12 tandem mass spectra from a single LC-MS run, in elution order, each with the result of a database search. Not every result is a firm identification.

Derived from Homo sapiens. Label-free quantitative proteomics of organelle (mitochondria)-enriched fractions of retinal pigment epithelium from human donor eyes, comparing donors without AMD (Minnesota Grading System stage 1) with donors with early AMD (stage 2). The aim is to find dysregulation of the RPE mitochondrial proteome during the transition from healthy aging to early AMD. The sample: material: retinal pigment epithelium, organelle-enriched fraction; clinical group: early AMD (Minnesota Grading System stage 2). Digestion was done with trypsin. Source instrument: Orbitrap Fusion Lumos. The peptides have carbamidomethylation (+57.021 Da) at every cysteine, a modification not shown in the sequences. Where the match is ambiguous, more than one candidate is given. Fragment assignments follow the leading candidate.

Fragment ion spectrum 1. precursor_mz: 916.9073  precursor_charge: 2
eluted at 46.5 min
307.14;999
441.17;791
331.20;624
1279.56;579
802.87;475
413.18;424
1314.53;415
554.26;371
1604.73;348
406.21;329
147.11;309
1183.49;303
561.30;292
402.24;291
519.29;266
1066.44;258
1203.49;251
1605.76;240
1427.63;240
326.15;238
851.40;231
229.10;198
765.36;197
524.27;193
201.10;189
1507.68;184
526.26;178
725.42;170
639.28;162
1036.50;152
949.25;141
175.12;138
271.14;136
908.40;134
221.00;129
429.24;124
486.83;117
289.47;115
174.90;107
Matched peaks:
147.11	y1 +K
307.14	y2 +C
406.21	y3 +V
519.29	y4 +L
1279.56	y11
765.36	y13^2 +HI
441.17	b4
554.26	b5 +I
1183.49	b11
1314.53	b12 +M
1427.63	b13 +L
413.18	a4
526.26	a5
908.40	precursor-17^2
Leading candidate: SSEHINEGET[+27.9949]AMLVCK, likely, 80%

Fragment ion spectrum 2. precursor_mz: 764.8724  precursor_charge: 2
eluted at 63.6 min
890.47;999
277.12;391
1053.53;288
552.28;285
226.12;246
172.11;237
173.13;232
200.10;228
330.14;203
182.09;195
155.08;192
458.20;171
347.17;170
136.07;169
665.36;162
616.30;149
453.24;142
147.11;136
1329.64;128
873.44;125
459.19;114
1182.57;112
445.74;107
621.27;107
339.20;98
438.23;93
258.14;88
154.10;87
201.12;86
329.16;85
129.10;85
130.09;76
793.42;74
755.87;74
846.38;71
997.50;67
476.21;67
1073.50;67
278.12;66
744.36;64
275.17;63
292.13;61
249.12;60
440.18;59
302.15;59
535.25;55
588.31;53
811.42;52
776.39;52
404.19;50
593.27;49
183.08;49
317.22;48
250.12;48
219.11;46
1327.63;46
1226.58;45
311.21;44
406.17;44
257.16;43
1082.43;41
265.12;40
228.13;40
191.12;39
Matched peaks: no assignments
Leading candidate: no peptide assigned

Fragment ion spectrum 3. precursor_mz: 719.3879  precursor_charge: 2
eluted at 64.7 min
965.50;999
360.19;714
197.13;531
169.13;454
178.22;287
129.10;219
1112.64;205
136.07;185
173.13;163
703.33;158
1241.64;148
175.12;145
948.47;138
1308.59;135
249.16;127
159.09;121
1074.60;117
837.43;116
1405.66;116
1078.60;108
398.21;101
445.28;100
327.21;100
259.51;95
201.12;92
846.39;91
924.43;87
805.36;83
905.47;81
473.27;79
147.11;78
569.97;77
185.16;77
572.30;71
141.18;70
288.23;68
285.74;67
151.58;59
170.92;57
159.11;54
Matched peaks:
147.11	y1 +K
398.21	y3 +NH
965.50	y8
1078.60	y9 +I
1241.64	y10 +Y
197.13	b2 +PV
360.19	b3 +Y
473.27	b4 +I
129.10	y1-18
948.47	y8-17
169.13	a2
445.28	a4
136.07	immonium Y
Leading candidate: PVYIPEVELNHK, probable, 85%
Modifications: none
Molecular formula: C67H104N16O19
Intensity explained: 57%

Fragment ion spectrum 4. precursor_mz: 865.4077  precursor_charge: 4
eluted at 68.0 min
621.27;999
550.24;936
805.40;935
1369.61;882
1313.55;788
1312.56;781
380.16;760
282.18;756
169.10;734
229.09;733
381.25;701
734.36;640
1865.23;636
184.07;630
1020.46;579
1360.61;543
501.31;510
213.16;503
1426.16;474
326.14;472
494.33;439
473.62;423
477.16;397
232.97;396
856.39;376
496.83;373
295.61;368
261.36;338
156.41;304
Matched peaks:
550.24	y4
621.27	y5 +A
734.36	y6 +L
805.40	y7 +A
1360.61	y13
1312.56	y24^2
229.09	b2 +NN
326.14	b3 +P
380.16	b4-17
169.10	internal-PA
213.16	internal-IV
282.18	internal-PAI
381.25	internal-PAIV
494.33	internal-PAIVI
Leading candidate: NNPAIVIIGNNGQIHYDHQN[-17.0265]DGASQALASCQR, unlikely, 10% or NNPAIVIIGNNGQIHYDHQNDGASQ[-17.0265]ALASCQR, unlikely, 5% or NNPAIVIIGN[-17.0265]NGQIHYDHQNDGASQALASCQR, unlikely, 5% or NNPAIVIIGNN[-17.0265]GQIHYDHQNDGASQALASCQR, unlikely, 5%
These differ only in where the modification sits.

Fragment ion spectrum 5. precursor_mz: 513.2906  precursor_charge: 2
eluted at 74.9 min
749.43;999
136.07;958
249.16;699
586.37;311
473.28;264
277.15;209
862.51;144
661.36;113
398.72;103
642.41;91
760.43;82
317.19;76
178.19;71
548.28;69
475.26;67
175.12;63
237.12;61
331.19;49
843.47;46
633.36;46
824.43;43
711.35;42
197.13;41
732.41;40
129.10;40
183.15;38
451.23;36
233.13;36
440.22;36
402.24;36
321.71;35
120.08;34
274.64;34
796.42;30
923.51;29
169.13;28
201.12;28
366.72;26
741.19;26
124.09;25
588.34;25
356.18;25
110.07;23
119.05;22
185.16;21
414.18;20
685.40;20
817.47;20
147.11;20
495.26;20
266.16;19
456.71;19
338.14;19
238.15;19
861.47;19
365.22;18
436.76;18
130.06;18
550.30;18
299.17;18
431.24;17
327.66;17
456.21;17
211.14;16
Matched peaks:
175.12	y1 +R
402.24	y3 +NL
473.28	y4 +A
586.37	y5 +L
749.43	y6 +Y
862.51	y7 +L
277.15	b2 +YL
440.22	b3 +Y
249.16	a2
299.17	internal-LAN
136.07	immonium Y
Leading candidate: YLYLANLR, confident, 99%
Modifications: none
Molecular formula: C49H76N12O12
Intensity explained: 66%

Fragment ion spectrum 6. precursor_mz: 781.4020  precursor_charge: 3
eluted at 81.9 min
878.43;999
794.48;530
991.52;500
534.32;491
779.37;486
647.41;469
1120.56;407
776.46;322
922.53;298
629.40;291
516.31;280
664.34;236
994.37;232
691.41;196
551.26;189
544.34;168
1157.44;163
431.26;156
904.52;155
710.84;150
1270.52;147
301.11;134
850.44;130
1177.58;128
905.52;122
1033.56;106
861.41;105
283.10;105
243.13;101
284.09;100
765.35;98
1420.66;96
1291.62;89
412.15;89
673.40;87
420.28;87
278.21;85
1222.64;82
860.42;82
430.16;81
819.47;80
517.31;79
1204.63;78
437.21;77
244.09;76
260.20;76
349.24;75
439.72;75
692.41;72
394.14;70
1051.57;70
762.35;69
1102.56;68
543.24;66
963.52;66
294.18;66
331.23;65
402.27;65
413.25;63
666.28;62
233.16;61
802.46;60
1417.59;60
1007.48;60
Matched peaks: no assignments
Leading candidate: no confident match

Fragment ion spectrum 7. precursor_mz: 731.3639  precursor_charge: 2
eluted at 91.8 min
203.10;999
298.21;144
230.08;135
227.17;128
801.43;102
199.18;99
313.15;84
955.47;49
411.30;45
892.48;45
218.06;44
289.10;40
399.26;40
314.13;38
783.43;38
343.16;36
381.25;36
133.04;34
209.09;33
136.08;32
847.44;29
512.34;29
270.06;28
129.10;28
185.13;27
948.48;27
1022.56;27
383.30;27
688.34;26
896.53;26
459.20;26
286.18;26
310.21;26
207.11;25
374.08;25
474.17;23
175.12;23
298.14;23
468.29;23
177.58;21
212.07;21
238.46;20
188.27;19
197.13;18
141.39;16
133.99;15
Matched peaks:
203.10	y2 +PS
227.17	b2 +LL
298.21	b3 +A
411.30	b4 +L
512.34	b5 +T
801.43	b8 +SSD
313.15	y3-18
314.13	y3-17
783.43	b8-18
199.18	a2
383.30	a4
185.13	internal-LA
218.06	internal-GC
286.18	internal-ALT
289.10	internal-CQ
399.26	internal-LALT
459.20	internal-LGCQ
133.04	immonium C(cam)
Leading candidate: LLALTSSDLGCQPS, probable, 90%
Modifications: only the fixed ones
Molecular formula: C61H104N16O23S
Intensity explained: 70%

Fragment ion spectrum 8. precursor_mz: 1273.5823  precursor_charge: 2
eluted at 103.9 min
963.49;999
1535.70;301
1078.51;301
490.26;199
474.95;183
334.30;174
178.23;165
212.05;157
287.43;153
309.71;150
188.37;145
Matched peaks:
490.26	y4
963.49	y8
1078.51	y9 +D
1535.70	y14
Leading candidate: TDLNPDNLQGGDDLDPNYVLS[+27.9949]SR, unlikely, 20% or TDLNPDNLQGGDDLDPNYVLSS[+27.9949]R, unlikely, 20%
These differ only in where the modification sits.

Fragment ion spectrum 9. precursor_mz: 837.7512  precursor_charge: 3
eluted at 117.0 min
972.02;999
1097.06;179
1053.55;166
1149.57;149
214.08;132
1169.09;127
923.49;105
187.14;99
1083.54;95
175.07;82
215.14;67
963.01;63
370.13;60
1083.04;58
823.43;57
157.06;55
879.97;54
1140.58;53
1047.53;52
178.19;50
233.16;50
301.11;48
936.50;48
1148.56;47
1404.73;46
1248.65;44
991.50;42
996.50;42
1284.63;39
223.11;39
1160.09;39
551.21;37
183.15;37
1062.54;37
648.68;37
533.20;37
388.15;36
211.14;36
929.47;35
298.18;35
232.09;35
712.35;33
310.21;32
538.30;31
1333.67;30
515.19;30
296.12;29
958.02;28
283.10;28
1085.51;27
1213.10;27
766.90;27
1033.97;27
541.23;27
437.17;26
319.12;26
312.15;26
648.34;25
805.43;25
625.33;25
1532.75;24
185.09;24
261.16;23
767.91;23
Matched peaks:
767.91	y15^2
823.43	y16^2 +Q[-17.0265]
879.97	y17^2 +L
923.49	y18^2 +S
1053.55	y20^2 +M[+15.9949]L
1169.09	b22^2
1160.09	b22-18^2
Leading candidate: YEIM[+15.9949]LSLQ[-17.0265]NILNGLGAAAAPCHR, unlikely, 30% or YEIM[+15.9949]LSLQN[-17.0265]ILNGLGAAAAPCHR, unlikely, 5% or YEIM[+15.9949]LSLQNILN[-17.0265]GLGAAAAPCHR, unlikely, 5%
These differ only in where the modification sits.

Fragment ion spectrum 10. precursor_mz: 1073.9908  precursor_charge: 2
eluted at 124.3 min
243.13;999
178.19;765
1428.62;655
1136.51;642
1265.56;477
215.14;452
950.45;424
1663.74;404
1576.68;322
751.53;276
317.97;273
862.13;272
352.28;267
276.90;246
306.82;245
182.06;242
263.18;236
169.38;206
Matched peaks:
950.45	y8
1136.51	y10 +GE
1265.56	y11 +E
1428.62	y12 +Y
243.13	b2 +IE
215.14	a2
Leading candidate: IEIESFYEGED[-18.0106]FSETLTR, unlikely, 15% or IEIESFYEGEDFSET[-18.0106]LTR, unlikely, 5% or IEIESFYEGEDFSETLT[-18.0106]R, unlikely, 5% or IEIESFYEGEDFS[-18.0106]ETLTR, unlikely, 5%
These differ only in where the modification sits.

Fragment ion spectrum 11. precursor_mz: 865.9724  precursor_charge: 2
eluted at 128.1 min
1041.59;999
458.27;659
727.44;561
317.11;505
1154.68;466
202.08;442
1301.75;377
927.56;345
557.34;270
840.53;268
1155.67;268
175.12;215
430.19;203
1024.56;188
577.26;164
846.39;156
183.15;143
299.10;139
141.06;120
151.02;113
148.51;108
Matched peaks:
175.12	y1 +R
458.27	y4 +PSV
557.34	y5 +V
727.44	y7 +GI
840.53	y8 +I
927.56	y9 +S
1041.59	y10 +N
1154.68	y11 +I
1301.75	y12 +F
202.08	b2 +NS
317.11	b3 +D
430.19	b4 +L
577.26	b5 +F
299.10	b3-18
Leading candidate: NSDLFINSIGIVPSVR, confident, 99%
Modifications: none
Molecular formula: C77H127N21O24
Intensity explained: 84%

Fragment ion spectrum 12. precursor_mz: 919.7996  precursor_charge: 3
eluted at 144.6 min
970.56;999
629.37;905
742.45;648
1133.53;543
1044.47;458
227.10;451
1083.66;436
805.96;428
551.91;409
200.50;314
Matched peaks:
629.37	y6
742.45	y7 +L
970.56	y9 +DI
1083.66	y10 +L
1133.53	b12
1044.47	b11-18
227.10	internal-EP
Leading candidate: AAMEPEPAPAPAPEEWLDILGNGLLR, possible, 60%